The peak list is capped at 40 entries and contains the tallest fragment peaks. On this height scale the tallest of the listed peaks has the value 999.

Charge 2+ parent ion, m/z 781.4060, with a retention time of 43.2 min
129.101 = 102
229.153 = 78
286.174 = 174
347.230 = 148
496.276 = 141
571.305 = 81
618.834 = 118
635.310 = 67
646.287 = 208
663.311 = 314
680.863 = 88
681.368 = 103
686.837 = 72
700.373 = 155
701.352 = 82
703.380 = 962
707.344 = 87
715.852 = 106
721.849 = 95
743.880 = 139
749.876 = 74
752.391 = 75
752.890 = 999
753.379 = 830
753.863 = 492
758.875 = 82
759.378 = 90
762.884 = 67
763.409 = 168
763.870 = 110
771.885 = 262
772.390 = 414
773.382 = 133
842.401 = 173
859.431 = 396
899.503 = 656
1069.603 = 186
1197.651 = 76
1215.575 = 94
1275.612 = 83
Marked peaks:
ion	m/z
y(3) +KSI	347.230
y(6) +PC(cam)V	703.380
y(8) +PV	899.503
y(10) +GL	1069.603
y(11) +Q	1197.651
y(12)++ +Y	680.863
b(6)	663.311
b(8) +PV	859.431
b(11) +PC(cam)V	1215.575
b(13)++ +KS	715.852
b(6)-NH3	646.287
b(8)-NH3	842.401
b(13)-NH3++	707.344
a(6)	635.310
parent-H2O++	772.390
y(12)++ isotope	681.368
Best candidate: SNYQGLPVPC(cam)VKSI (near certain)
Theoretical neutral mass: 1560.7970 Da | Intensity explained: 46% | Backbone bonds with an ion: 7 of 13 | Precursor neutral mass: 1560.797 Da | Residues the ladder does not order: S1-N2, G5-L6, P7-V8, P9-V11, K12-S13

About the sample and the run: Experimental condition: run type: standard. Spectra were acquired by HCD fragmentation. Source: synthetic peptides.